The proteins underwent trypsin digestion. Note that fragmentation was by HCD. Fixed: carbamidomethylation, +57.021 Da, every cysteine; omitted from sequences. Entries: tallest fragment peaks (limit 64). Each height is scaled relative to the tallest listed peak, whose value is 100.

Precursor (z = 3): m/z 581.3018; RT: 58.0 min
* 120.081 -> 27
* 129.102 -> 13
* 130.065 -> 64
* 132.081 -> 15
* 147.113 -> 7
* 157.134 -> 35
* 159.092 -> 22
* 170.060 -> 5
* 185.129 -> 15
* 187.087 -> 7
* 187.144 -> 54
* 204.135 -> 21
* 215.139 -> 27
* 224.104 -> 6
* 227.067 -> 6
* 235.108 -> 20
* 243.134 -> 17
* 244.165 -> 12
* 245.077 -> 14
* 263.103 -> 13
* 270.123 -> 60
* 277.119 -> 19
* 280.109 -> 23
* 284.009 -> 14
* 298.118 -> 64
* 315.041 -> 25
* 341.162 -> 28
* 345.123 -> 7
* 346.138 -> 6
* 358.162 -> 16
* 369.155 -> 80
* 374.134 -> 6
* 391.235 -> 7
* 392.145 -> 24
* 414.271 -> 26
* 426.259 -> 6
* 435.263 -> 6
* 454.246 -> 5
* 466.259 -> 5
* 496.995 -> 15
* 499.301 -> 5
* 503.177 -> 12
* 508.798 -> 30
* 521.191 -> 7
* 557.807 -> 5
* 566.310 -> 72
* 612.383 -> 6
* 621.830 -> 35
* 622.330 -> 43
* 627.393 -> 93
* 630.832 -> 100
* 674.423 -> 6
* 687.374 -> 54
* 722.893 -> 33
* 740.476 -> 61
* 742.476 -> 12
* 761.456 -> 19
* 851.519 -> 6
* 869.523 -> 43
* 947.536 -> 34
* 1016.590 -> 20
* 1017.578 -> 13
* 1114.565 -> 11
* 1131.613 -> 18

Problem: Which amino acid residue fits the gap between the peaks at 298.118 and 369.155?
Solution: The spacing of 71.037 matches alanine (A), whose residue mass is 71.037.

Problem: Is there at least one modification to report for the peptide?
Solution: Yes: cyclisation to pyroglutamate on the N-terminus.

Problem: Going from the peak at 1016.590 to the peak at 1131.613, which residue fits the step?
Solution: Gap of 115.023 observed, consistent with residue mass 115.027 for aspartate (D).

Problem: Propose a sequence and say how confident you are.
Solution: [Gln->pyro-Glu]-QWALEDFEIGRPLGK, high, 99%

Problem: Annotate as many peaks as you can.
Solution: {"120.081": "immonium F", "129.102": "y1-H2O", "147.113": "y1", "157.134": "AL-CO internal", "159.092": "immonium W", "185.129": "AL internal", "204.135": "y2", "215.139": "LE-CO internal", "227.067": "ED-H2O internal", "235.108": "DF-CO internal", "243.134": "LE internal", "245.077": "ED internal", "263.103": "DF internal", "270.123": "a2", "277.119": "FE internal", "280.109": "b2-H2O", "298.118": "b2", "341.162": "a3", "358.162": "LED internal", "369.155": "b3", "374.134": "EDF-H2O internal", "392.145": "EDF internal", "414.271": "y4", "426.259": "y8-H2O²⁺", "435.263": "y8²⁺", "508.798": "y9²⁺", "521.191": "EDFE internal", "566.310": "y10²⁺", "621.830": "y11-H2O²⁺", "622.330": "y11-H2O²⁺+i", "627.393": "y6", "630.832": "y11²⁺", "687.374": "y12²⁺", "722.893": "y13²⁺", "740.476": "y7", "869.523": "y8", "1016.590": "y9", "1131.613": "y10"}

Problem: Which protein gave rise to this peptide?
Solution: Aurora kinase A (AURKA, O14965), residues 127 to 141.

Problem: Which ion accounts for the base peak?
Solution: m/z 630.832 is assigned as y11²⁺, that is, the last 11 residues (EDFEIGRPLGK), charge 2+.

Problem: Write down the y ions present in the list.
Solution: y1, y2, y4, y6, y7, y8, y9, y10, y11, y12 and y13.

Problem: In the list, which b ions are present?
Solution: b2 and b3.